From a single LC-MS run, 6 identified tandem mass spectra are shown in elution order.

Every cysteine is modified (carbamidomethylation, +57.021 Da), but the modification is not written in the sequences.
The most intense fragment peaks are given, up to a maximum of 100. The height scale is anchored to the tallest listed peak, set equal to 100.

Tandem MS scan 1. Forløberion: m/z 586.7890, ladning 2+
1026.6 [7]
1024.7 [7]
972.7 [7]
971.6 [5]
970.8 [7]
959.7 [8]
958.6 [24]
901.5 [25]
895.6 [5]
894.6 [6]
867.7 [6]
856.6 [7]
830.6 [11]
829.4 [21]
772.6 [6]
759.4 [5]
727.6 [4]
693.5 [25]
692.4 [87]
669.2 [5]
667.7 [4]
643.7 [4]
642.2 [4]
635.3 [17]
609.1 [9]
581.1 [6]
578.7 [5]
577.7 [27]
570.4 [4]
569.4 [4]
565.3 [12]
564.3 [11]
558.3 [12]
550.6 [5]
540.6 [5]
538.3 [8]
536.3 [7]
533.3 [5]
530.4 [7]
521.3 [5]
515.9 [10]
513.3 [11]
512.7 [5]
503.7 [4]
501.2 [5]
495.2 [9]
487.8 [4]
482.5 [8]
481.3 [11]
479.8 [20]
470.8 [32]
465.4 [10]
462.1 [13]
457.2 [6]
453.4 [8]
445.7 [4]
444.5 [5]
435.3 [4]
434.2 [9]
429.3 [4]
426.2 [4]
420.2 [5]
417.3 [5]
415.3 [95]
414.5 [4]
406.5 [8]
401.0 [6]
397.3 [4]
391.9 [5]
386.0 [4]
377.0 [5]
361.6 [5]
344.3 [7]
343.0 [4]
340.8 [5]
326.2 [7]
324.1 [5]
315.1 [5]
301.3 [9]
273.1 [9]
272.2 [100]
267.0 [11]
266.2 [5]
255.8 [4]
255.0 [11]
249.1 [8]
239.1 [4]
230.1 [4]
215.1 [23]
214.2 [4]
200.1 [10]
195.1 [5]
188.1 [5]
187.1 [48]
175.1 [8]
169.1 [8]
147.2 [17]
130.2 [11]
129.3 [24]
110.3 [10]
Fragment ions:
175.1  y1 +R
272.2  y2 +P
564.3  y4 +YE
635.3  y5 +A
692.4  y6 +G
829.4  y7 +H
415.3  y7^2
958.6  y8 +E
479.8  y8^2
215.1  b2 +TL
344.3  b3 +E
481.3  b4 +H
538.3  b5 +G
901.5  b8 +AYE
470.8  y8-18^2
326.2  b3-18
187.1  a2
453.4  a4
577.7  prec-18^2
693.5  y6 isotope
959.7  y8 isotope
Peptide matches: {"TLEHGAYEPR": "99%"}
Chemical formula: C51H77N15O17
Share of listed intensity explained: 54%
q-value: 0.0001
Measured neutral mass: 1171.563 Da
Order taken from the database: T1-L2, Y7-E8

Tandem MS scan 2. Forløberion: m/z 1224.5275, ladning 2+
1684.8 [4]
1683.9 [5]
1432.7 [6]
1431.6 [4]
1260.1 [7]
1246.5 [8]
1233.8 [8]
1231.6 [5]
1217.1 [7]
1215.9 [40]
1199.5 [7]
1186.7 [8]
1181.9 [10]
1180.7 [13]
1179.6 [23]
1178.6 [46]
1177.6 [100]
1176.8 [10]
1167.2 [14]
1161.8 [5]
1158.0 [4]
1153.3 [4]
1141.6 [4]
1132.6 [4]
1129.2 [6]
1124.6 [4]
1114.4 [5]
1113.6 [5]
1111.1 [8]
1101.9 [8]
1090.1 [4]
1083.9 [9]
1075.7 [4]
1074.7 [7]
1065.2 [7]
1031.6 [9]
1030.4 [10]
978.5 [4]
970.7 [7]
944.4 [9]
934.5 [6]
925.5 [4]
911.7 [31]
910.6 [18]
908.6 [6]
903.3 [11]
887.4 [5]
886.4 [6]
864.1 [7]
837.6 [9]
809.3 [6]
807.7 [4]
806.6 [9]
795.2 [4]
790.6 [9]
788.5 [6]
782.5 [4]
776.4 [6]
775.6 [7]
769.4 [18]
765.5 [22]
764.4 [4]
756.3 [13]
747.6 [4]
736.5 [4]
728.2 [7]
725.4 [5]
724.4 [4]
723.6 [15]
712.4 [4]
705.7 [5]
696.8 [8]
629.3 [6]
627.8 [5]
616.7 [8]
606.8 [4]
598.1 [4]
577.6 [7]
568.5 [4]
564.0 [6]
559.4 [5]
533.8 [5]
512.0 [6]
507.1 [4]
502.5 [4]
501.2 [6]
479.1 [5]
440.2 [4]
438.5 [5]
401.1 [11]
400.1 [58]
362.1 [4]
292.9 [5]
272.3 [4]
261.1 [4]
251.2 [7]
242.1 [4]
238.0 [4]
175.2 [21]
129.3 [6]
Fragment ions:
175.2  y1 +R
400.1  y3 +PK
765.5  y6 +SYD
1074.7  y9 +GHD
837.6  y14^2
903.3  y15^2 +M
1030.4  y18^2 +PSA
1167.2  y20^2 +IC
1132.6  b10
1246.5  b11 +N
1431.6  b13 +QG
1683.9  b15 +HD
1215.9  prec-18^2
401.1  y3 isotope
1075.7  y9 isotope
1684.8  b15 isotope
Peptide matches: {"DICPSAMGYHNQGHDSYDPKR": "99%"}
Chemical formula: C102H150N32O35S2
Share of listed intensity explained: 25%
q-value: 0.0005
Measured neutral mass: 2447.040 Da
Order taken from the database: I2-C3, P4-A6, G8-H10, H14-D15, S16-D18, P19-K20

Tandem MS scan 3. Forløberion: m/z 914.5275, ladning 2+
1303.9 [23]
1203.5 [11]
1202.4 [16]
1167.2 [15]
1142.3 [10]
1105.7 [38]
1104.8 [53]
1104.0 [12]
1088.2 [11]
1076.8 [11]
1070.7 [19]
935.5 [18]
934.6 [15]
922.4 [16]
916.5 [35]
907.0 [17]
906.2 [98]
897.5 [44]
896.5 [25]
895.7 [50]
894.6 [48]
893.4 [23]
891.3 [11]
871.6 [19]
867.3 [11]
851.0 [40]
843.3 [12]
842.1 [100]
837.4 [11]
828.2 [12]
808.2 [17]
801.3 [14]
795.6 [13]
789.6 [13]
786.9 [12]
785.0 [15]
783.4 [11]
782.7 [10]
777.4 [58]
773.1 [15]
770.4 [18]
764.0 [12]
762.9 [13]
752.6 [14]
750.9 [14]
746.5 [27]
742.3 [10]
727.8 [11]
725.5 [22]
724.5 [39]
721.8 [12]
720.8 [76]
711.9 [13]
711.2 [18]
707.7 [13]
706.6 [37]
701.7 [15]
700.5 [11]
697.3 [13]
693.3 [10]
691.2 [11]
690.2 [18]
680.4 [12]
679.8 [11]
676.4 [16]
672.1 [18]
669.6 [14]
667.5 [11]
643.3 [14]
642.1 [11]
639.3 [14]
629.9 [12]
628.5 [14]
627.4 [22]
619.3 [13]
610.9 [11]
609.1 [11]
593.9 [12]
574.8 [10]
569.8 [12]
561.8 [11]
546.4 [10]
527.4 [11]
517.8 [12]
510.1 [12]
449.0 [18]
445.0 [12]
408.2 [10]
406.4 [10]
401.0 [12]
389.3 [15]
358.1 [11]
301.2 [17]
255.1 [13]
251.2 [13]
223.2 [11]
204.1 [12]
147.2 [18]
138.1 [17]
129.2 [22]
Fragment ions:
147.2  y1 +K
389.3  y3 +IE
724.5  y6 +PTH
837.4  y7 +L
934.6  y8 +P
358.1  b4
894.6  b9
1104.8  b11 +PL
720.8  b14^2 +PTH
777.4  b15^2 +I
129.2  y1-18
667.5  b7-17
627.4  y5 or b6
725.5  y6 isotope
1105.7  b11 isotope
Peptide matches: {"TGAQIRGPIPLPTHIEK": "99%"}
Chemical formula: C82H138N24O23
Share of listed intensity explained: 24%
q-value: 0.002
Organism: Methylorubrum extorquens
Measured neutral mass: 1827.040 Da
Order taken from the database: T1-Q4, I5-I9, P12-H14

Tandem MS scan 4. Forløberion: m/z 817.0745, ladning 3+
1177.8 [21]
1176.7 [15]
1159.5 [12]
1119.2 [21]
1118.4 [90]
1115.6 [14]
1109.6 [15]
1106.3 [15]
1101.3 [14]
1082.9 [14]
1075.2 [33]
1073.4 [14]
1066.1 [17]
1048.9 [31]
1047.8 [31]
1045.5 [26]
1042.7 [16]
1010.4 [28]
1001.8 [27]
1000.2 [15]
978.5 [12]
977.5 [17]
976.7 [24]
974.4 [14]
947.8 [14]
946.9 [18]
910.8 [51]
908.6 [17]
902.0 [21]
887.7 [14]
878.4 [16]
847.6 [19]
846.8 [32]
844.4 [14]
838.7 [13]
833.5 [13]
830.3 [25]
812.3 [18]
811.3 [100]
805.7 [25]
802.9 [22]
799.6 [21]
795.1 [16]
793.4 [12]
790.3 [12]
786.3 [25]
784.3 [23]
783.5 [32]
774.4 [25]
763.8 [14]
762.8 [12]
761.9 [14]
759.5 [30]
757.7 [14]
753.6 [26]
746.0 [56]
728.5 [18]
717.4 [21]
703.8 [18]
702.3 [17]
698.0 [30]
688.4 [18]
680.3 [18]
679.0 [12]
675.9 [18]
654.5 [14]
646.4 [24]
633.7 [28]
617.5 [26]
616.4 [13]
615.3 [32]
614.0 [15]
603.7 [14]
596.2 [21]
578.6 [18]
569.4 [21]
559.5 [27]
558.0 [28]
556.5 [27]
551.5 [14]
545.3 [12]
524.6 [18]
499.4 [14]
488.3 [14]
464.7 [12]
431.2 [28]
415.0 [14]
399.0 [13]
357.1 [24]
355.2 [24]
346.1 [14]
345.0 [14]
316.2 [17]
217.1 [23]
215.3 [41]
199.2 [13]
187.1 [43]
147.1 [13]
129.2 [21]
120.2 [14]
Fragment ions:
147.1  y1 +K
633.7  y6
976.7  y9 +DLD
1047.8  y10 +A
1176.7  y11 +E
698.0  y13^2 +AF
846.8  y16^2 +APE
910.8  y17^2 +K
1010.4  y19^2 +QA
1118.4  y21^2 +SE
746.0  y21^3
783.5  y22^3 +L
215.3  b2 +TL
431.2  b4 +SE
559.5  b5 +Q
702.3  b13^2
795.1  b15^2 +AD
1073.4  b20^2
187.1  a2
120.2  immonium F
977.5  y9 isotope
Peptide matches: {"TLSEQAKAPEAFEADLDKAEASK": "99%"}
Chemical formula: C105H169N27O40
Share of listed intensity explained: 30%
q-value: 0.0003
Organism: Methylorubrum extorquens
Measured neutral mass: 2448.202 Da
Order taken from the database: S3-E4, A8-E10, A11-F12, L16-D17, K18-E20, A21-S22

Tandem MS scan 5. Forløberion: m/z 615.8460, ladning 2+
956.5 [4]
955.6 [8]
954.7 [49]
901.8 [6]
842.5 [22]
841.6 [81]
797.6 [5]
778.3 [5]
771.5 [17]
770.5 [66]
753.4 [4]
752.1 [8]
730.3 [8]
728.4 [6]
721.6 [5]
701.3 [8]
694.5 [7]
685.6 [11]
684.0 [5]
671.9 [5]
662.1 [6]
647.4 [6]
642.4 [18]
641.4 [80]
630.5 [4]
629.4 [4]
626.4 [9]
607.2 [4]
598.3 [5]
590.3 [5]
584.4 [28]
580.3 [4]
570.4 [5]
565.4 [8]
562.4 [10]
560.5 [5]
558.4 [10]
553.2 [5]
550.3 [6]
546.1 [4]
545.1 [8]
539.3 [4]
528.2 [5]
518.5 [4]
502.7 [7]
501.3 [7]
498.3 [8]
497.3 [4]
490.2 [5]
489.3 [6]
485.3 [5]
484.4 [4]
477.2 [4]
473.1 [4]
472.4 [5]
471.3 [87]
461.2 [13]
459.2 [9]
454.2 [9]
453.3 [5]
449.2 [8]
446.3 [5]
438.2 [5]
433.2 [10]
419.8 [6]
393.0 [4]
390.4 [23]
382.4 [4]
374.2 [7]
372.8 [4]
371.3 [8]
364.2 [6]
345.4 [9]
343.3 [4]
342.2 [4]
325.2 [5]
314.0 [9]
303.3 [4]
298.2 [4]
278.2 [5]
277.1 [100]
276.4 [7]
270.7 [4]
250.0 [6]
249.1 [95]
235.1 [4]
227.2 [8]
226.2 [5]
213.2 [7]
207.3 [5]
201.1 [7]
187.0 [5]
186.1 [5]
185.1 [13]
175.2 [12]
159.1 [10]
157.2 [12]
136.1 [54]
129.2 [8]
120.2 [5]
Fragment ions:
175.2  y1 +R
303.3  y2 +Q
374.2  y3 +A
471.3  y4 +P
584.4  y5 +L
641.4  y6 +G
770.5  y7 +E
841.6  y8 +A
954.7  y9 +L
277.1  b2 +YL
390.4  b3 +L
461.2  b4 +A
590.3  b5 +E
647.4  b6 +G
157.2  y1-18
453.3  y4-18
454.2  y4-17
629.4  b6-18
249.1  a2
433.2  a4
562.4  a5
472.4  y4 isotope
642.4  y6 isotope
771.5  y7 isotope
842.5  y8 isotope
955.6  y9 isotope
Peptide matches: {"YLLAEGLPAQR": "99%"}
Chemical formula: C56H91N15O16
Share of listed intensity explained: 62%
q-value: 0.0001
Organism: Methylorubrum extorquens
Measured neutral mass: 1229.677 Da
Order taken from the database: Y1-L2

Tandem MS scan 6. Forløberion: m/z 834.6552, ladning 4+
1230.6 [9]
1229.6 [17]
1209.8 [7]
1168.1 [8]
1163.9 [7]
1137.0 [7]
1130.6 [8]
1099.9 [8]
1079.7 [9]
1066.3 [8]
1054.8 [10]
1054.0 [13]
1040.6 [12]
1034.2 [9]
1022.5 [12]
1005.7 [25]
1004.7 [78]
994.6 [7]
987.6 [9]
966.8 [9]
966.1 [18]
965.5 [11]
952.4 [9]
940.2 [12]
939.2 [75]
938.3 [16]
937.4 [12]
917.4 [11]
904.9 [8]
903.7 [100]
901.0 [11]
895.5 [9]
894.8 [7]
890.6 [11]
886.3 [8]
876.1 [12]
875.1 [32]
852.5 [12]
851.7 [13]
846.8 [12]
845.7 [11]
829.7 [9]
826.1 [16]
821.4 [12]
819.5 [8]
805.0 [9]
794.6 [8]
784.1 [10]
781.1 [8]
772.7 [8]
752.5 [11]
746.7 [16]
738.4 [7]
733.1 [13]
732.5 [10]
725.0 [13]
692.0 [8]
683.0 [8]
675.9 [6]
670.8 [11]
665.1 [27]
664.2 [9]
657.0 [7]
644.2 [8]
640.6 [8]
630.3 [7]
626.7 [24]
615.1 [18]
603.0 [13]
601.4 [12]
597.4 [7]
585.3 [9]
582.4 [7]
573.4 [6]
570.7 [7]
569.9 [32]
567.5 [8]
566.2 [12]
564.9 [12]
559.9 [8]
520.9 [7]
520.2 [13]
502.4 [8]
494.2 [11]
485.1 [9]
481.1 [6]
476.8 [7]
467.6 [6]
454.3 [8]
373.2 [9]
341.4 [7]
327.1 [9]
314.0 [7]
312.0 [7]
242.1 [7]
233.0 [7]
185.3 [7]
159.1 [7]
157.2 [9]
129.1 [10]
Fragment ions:
819.5  y8
890.6  y9 +A
502.4  y10^2 +I
683.0  y13^2 +HSH
732.5  y14^2 +V
846.8  y16^2 +VE
564.9  y16^3
875.1  y17^2 +G
903.7  y18^2 +G
939.2  y19^2 +A
1004.7  y20^2 +M
1054.0  y21^2 +V
1130.6  b11
1229.6  b12 +V
573.4  y5-18
1209.8  y12-18
895.5  b9-18
952.4  b10-18
1230.6  b12 isotope
Peptide matches: {"APDQTIDATGCVVMAGGVEVHSHIAGGNVVMSR": "90%"}
Chemical formula: C138H227N43O47S3
Share of listed intensity explained: 34%
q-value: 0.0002
Organism: Methylorubrum extorquens
Measured neutral mass: 3334.592 Da
Order taken from the database: A1-C11, V18-E19, H21-H23, G26-R33

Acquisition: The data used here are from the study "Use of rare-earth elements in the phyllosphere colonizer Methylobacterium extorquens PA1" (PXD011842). The sample was sourced from Methylorubrum extorquens PA1. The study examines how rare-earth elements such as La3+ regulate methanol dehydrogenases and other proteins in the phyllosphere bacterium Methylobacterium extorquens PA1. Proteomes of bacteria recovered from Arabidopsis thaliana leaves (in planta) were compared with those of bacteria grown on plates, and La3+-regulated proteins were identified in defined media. Sample conditions: strain: PA1; material: bacterial cells. Enzyme used for proteolysis: trypsin. Acquired on Orbitrap Fusion with HCD. Fragment masses are of low resolution, good to about 0.5 m/z.